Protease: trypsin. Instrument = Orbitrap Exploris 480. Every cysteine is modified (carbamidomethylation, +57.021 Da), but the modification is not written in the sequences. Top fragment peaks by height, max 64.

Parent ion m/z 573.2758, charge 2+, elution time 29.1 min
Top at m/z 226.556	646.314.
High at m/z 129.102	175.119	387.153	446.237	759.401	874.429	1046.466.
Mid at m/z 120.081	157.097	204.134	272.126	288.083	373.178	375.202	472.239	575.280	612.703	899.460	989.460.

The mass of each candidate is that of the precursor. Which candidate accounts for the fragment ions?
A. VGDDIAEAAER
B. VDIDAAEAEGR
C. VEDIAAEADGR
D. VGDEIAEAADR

Pick A, VGDDIAEAAER. Matches (b and y ions) = 11 for A, 2 for B, 2 for C and 6 for D.

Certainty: 0.99
Matched peaks: y1 = 175.12; y3 = 375.20; y4 = 446.24; y5 = 575.28; y6 = 646.31; y7 = 759.40; y8 = 874.43; y9 = 989.46; b2 = 157.10; b3 = 272.13; b4 = 387.15; a2 = 129.10; internal-GDD = 288.08